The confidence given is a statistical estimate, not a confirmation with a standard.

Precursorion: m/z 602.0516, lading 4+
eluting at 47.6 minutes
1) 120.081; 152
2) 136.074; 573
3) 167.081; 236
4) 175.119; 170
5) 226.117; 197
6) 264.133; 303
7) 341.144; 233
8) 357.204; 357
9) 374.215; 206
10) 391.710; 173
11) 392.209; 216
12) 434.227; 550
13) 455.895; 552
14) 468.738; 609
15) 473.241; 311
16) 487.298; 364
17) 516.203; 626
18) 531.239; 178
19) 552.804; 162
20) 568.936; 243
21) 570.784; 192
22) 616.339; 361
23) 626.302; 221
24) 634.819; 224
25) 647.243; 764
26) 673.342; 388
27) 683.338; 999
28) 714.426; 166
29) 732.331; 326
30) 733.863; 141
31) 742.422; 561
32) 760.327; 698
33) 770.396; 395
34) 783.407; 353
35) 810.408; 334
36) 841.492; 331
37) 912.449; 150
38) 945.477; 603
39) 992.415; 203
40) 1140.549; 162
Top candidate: FLREPVVTPQDLEGPGRAES(+79.97)K
P(correct): 90%
PTMs: phosphorylation on S20; Molecular formula: C102H166N29O36P; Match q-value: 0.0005; Order not fixed by the main ion series: F1-V6, P9-K21
Interpreted peaks: 732.331 (y13^2+) | 742.422 (b6) | 841.492 (b7) | 783.407 (y8-H3PO4) | 392.209 (y8-H3PO4^2+) | 912.449 (y9-H3PO4) | 992.415 (y9-H2O) | 1140.549 (y11-H3PO4) | 570.784 (y11-H3PO4^2+) | 634.819 (y12-H3PO4^2+) | 683.338 (y13-H3PO4^2+) | 733.863 (y14-H3PO4^2+) | 714.426 (a6) | 341.144 (internal PQD) | 120.081 (imm(F))

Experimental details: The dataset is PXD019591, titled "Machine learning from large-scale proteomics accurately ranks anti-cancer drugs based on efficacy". Sampled organism(s): Homo sapiens. Recorded for this sample: material: cancer cell line. Protein cleavage by trypsin. Acquired on Q Exactive Plus.